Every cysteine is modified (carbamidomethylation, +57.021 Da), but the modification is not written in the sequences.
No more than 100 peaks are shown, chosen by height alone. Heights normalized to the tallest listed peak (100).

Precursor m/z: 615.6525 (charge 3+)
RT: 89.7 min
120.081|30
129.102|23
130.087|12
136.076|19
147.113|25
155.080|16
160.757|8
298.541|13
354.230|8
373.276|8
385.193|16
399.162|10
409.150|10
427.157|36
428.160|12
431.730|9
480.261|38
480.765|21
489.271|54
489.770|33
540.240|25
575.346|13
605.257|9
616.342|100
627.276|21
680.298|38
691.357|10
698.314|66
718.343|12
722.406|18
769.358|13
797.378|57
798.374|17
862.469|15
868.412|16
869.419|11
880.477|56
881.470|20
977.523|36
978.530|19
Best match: SDSHISAVAPGTFSDLIK
Match probability: 99%
Formula: C81H129N21O28 | Error: +2.2 ppm | Share of listed intensity explained: 77% | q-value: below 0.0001 | Protein: Platelet glycoprotein V (GP5, P40197) | Neutral mass: 1843.936 Da | Specificity: one end was not made by the enzyme | Residues the ladder does not order: S1-H4, G11-T12, S14-D15
Fragment matches: 120.081 immonium F, 129.102 y1-H2O, 130.087 y1-NH3, 147.113 y1, 155.080 int PG, 373.276 y3, 399.162 a4, 409.150 b4-H2O, 427.157 b4, 428.160 b4 iso1, 431.730 y8-H2O++, 480.261 y9-H2O++, 480.765 y9-H2O++ iso1, 489.271 y9++, 489.770 y9++ iso1, 540.240 b5, 575.346 y5, 605.257 int PGTFSD, 627.276 b6, 680.298 b7-H2O, 698.314 b7, 722.406 y6, 797.378 b8, 798.374 b8 iso1, 862.469 y8-H2O, 868.412 b9, 869.419 b9 iso1, 880.477 y8, 977.523 y9, 978.530 y9 iso1

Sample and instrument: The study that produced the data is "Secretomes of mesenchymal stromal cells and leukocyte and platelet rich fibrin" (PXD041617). Species: Homo sapiens. Experimental condition: material: L-PRF conditioned medium; extract: conditioned medium, 3 kDa ultrafiltration. The digestion used trypsin. Spectra from LTQ Orbitrap Elite, fragmentation method HCD.